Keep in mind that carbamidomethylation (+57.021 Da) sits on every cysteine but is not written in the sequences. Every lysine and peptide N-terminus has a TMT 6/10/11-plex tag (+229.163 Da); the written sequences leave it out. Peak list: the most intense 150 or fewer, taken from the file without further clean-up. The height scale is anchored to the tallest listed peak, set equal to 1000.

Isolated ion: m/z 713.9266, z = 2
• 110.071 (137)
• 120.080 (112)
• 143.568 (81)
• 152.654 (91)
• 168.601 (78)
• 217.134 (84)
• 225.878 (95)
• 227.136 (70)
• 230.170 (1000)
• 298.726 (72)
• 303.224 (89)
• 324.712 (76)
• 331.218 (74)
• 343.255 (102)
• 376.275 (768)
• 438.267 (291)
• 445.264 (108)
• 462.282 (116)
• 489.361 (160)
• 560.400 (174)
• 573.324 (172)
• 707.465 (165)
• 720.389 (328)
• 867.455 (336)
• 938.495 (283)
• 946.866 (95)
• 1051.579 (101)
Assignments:
120.080	immonium F
230.170	whole tag
303.224	a1+
331.218	b1+
376.275	y1+
445.264	b2+
489.361	y2+
560.400	y3+
573.324	b3+
707.465	y4+
720.389	b4+
867.455	b5+
938.495	b6+
1051.579	b7+
Best candidate: TNQFFAIK
ID confidence: 99%
Chemical formula: C62[13C]8H109N13[15N]2O16
Mass error: +0.0 ppm
From protein: Protein kinase C theta type (PRKCQ, Q04759)
Protein positions: 402-409
Precursor neutral mass: 1425.839 Da
Residues whose order the peaks leave open: none

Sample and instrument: Material from Homo sapiens was analysed. Experimental condition: material: lysate mix of HEK293, K-562, HepG2 cells and placenta; method: kinobeads pull-down, TMT labelled. The digesting enzyme was trypsin.